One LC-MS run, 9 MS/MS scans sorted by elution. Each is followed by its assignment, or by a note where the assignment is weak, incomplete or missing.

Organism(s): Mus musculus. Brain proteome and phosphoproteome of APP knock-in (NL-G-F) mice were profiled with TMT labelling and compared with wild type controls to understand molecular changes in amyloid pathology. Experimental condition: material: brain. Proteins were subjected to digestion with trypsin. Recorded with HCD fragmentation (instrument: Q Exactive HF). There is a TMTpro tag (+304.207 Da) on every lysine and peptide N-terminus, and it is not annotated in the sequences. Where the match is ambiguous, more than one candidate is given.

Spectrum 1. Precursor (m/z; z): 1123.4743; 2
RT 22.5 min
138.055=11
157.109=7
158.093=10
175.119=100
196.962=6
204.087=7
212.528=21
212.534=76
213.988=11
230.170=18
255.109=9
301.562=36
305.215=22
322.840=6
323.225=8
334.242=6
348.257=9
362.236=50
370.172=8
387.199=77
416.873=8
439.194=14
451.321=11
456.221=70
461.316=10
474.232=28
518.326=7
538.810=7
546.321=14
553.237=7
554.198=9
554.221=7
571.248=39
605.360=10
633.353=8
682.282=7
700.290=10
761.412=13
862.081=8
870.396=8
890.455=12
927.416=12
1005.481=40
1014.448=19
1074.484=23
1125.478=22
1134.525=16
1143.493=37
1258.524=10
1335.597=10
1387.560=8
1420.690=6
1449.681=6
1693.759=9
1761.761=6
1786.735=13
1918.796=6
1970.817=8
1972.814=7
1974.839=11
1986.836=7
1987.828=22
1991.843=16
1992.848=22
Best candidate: GPSSQEDESGGLEDS[+79.9663]PDR - 99%
Annotated peaks:
175.12 y1
387.20 y3
554.20 y4
362.24 b1
546.32 b3
633.35 b4
761.41 b5
890.46 b6
1005.48 b7
1134.53 b8
1335.60 b11
157.11 y1-H2O
158.09 y1-NH3
370.17 y3-NH3
456.22 y4-H3PO4
571.25 y5-H3PO4
700.29 y6-H3PO4
870.40 y8-H3PO4
927.42 y9-H3PO4
1014.45 y10-H3PO4
1143.49 y11-H3PO4
1258.52 y12-H3PO4
1387.56 y13-H3PO4
1786.74 y17-H3PO4
1761.76 b15-H3PO4
334.24 a1
518.33 a3
605.36 a4
1074.48 precursor-H3PO4(2+)
305.22 intact tag

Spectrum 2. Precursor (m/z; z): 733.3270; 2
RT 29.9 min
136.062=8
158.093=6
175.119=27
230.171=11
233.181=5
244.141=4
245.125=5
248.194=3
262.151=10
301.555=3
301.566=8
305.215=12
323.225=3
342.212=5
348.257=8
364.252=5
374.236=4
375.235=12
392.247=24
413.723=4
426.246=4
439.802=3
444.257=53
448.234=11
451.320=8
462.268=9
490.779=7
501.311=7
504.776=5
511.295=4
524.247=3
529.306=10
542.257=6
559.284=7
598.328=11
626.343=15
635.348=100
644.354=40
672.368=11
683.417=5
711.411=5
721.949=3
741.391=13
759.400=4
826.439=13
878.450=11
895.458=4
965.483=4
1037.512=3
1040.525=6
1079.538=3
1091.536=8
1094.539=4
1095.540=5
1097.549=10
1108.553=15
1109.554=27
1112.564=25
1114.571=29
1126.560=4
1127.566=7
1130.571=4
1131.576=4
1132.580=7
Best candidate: SHS[+79.9663]LDS[+79.9663]LSR - 95%; else S[+79.9663]HSLDS[+79.9663]LSR - 5%
Annotated peaks (first sequence):
175.12 y1
262.15 y2
375.24 y3
392.25 b1
529.31 b2
158.09 y1-NH3
244.14 y2-H2O
245.13 y2-NH3
444.26 y4-H3PO4
559.28 y5-H3PO4
672.37 y6-H3PO4
511.30 b2-H2O
598.33 b3-H3PO4
711.41 b4-H3PO4
826.44 b5-H3PO4
413.72 b5-H3PO4(2+)
364.25 a1
501.31 a2
305.22 intact tag

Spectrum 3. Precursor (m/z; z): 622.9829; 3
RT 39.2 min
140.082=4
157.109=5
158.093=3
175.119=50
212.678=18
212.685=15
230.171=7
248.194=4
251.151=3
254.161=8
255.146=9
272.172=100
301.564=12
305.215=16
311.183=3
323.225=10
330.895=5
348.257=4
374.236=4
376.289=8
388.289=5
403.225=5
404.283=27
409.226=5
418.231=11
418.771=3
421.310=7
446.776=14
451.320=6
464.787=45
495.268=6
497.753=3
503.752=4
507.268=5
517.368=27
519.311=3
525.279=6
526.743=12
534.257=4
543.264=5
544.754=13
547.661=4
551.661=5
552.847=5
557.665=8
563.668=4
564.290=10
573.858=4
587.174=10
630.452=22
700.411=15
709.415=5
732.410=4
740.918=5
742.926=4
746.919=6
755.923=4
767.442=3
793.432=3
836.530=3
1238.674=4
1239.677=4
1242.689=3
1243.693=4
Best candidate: VLLHS[+79.9663]PGRPSS[+79.9663]PR - 90%
Annotated peaks:
175.12 y1
272.17 y2
404.28 b1
517.37 b2
630.45 b3
157.11 y1-H2O
158.09 y1-NH3
254.16 y2-H2O
255.15 y2-NH3
525.28 y5-H3PO4
418.23 y8-H3PO4(2+)
836.53 b5-H3PO4
418.77 b5-H3PO4(2+)
573.86 b8-H3PO4(2+)
376.29 a1
251.15 internal-LH
311.18 internal-PGR
495.27 internal-PGRPS
305.22 intact tag

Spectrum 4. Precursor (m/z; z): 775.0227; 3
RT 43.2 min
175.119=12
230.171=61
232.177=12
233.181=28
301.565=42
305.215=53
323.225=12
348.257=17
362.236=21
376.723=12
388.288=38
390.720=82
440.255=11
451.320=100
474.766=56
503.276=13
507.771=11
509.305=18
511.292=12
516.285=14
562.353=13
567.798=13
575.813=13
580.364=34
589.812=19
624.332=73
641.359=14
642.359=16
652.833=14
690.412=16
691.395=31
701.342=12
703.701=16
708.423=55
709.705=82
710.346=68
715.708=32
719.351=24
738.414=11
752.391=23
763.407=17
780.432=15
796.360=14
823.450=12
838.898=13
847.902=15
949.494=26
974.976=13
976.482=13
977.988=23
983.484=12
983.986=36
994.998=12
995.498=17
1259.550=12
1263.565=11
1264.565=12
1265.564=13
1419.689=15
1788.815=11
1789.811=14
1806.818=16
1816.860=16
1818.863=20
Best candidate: GFDRVS[+79.9663]TEGS[+79.9663]DQEK - 90%; else GFDRVST[+79.9663]EGS[+79.9663]DQEK - 5%
Annotated peaks (first sequence):
451.32 y1
580.36 y2
708.42 y3
823.45 y4
362.24 b1
509.31 b2
624.33 b3
780.43 b4
390.72 b4(2+)
440.26 b5(2+)
562.35 y2-H2O
690.41 y3-H2O
691.40 y3-NH3
949.49 y6-H3PO4
763.41 b4-NH3
474.77 b6-H3PO4(2+)
589.81 b8-H3PO4(2+)
305.22 intact tag

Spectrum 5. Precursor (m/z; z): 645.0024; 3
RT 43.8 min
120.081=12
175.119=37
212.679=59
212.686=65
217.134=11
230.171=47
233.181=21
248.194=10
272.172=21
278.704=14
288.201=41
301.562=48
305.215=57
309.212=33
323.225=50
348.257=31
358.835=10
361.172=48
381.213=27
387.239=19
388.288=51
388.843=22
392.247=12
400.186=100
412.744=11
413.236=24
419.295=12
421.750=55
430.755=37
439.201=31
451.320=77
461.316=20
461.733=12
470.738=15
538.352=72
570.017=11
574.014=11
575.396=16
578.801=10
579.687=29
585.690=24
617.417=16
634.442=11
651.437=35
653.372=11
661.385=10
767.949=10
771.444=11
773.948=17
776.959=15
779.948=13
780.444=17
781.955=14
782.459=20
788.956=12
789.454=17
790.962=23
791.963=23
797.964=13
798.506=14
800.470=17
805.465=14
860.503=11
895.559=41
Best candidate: RRSS[+79.9663]S[+79.9663]PFLSK - 70%; else RRS[+79.9663]SS[+79.9663]PFLSK - 25%
Annotated peaks (first sequence):
451.32 y1
538.35 y2
651.44 y3
798.51 y4
895.56 y5
461.32 b1
617.42 b2
309.21 b2(2+)
387.24 b4-H3PO4(2+)
470.74 b5-H3PO4(2+)
120.08 Imm-F
305.22 intact tag

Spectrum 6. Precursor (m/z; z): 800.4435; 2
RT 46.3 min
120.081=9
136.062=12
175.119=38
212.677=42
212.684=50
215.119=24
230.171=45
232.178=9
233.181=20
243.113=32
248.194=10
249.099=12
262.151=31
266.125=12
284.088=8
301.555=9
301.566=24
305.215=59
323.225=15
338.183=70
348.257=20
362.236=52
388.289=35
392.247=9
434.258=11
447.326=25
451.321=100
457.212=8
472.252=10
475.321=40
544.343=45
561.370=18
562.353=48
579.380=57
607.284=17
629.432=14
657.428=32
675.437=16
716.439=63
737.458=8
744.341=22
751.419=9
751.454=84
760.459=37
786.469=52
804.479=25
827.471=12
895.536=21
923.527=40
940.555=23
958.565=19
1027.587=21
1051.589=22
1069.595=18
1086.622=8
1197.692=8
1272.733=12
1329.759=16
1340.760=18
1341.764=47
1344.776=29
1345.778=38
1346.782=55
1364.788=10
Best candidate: GLS[+79.9663]LEHQK - 99%
Annotated peaks:
451.32 y1
579.38 y2
716.44 y3
958.57 y5
362.24 b1
475.32 b2
561.37 y2-H2O
562.35 y2-NH3
827.47 y4-H2O
940.56 y5-H2O
1027.59 y6-H3PO4
544.34 b3-H3PO4
657.43 b4-H3PO4
786.47 b5-H3PO4
923.53 b6-H3PO4
1051.59 b7-H3PO4
447.33 a2
751.45 precursor-H3PO4(2+)
266.13 internal-HQ
305.22 intact tag

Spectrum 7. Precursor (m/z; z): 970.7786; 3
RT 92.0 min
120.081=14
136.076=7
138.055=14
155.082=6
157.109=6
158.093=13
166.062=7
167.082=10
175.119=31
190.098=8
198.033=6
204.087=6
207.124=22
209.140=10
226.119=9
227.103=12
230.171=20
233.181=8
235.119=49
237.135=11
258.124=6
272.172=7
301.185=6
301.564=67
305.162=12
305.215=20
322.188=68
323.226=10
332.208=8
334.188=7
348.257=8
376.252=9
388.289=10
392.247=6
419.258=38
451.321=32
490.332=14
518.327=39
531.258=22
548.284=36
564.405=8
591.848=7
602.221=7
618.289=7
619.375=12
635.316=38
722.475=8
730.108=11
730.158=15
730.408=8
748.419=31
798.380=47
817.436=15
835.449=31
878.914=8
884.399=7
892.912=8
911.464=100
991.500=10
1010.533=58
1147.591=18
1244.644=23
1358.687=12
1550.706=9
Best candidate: NVTESSS[+79.9663]FSGGDNPHVLYSPEFR - 45%; else NVTESS[+79.9663]SFSGGDNPHVLYSPEFR - 40%; else NVTESSSFS[+79.9663]GGDNPHVLYSPEFR - 10%
Annotated peaks (first sequence):
175.12 y1
322.19 y2
226.12 y3(2+)
548.28 y4
635.32 y5
798.38 y6
911.46 y7
1010.53 y8
1147.59 y9
1244.64 y10
1358.69 y11
419.26 b1
518.33 b2
619.38 b3
748.42 b4
835.45 b5
157.11 y1-H2O
158.09 y1-NH3
305.16 y2-NH3
531.26 y4-NH3
618.29 y5-NH3
730.41 b4-H2O
817.44 b5-H2O
991.50 b7-H3PO4
490.33 a2
207.12 internal-PH-CO
209.14 internal-HV-CO
227.10 internal-PE
235.12 internal-PH
237.14 internal-HV
334.19 internal-PHV
120.08 Imm-F
136.08 Imm-Y
305.22 intact tag

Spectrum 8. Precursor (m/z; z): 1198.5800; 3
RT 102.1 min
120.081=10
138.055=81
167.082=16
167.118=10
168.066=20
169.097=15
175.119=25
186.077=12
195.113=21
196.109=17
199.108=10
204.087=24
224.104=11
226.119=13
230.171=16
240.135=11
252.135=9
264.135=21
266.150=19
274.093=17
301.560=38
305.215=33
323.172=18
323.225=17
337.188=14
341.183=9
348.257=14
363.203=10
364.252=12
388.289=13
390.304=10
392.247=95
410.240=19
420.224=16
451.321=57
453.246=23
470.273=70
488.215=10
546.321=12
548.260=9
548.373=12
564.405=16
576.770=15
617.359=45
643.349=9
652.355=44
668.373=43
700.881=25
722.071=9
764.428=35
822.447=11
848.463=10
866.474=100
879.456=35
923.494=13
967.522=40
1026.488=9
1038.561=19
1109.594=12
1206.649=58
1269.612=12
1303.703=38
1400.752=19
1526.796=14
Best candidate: SPGAFDM[+15.9949]SGVGGSLAESVGS[+79.9663]PPPAATPTPTPPTR - 65%; else SPGAFDM[+15.9949]S[+79.9663]GVGGSLAESVGSPPPAATPTPTPPTR - 25%; else SPGAFDM[+15.9949]SGVGGS[+79.9663]LAESVGSPPPAATPTPTPPTR - 5%
Annotated peaks (first sequence):
175.12 y1
470.27 y4
668.37 y6
866.47 y8
967.52 y9
1038.56 y10
1109.59 y11
1206.65 y12
1303.70 y13
652.36 y13(2+)
1400.75 y14
700.88 y14(2+)
392.25 b1
546.32 b3
617.36 b4
764.43 b5
879.46 b6
1026.49 b7
1269.61 b10
453.25 y4-NH3
848.46 y8-H2O
643.35 y13-H2O(2+)
1526.80 y16-H3PO4
364.25 a1
167.12 internal-PP-CO
169.10 internal-PA
195.11 internal-PP
199.11 internal-TP
226.12 internal-PGA
240.14 internal-PAA
266.15 internal-PPA
337.19 internal-PPAA
341.18 internal-PAAT
363.20 internal-PPPA
488.22 internal-PGAFD
120.08 Imm-F
305.22 intact tag

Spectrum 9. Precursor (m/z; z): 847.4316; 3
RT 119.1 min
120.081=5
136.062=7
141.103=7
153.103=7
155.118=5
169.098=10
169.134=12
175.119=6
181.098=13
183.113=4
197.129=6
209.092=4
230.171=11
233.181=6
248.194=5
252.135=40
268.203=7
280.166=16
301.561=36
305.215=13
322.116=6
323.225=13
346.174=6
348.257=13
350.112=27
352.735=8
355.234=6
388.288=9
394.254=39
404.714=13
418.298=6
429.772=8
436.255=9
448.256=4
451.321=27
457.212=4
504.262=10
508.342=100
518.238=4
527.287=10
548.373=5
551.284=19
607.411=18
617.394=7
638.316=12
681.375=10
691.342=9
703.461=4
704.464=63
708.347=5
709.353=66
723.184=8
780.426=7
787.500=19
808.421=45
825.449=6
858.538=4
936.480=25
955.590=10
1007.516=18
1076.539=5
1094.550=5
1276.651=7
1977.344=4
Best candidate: MDSAVQASLS[+79.9663]LPAT[+79.9663]PVGK - 95%
Annotated peaks:
451.32 y1
508.34 y2
607.41 y3
704.46 y4
352.74 y4(2+)
527.29 y7(2+)
436.26 b1
551.28 b2
638.32 b3
709.35 b4
808.42 b5
936.48 b6
1007.52 b7
1094.55 b8
787.50 y5-H3PO4
394.25 y5-H3PO4(2+)
858.54 y6-H3PO4
429.77 y6-H3PO4(2+)
955.59 y7-H3PO4
691.34 b4-H2O
1076.54 b8-H2O
1276.65 b10-H3PO4
780.43 a5
141.10 internal-PA-CO
169.10 internal-PA
169.13 internal-PV-CO
197.13 internal-PV
350.11 internal-PAT[+79.9663]
305.22 intact tag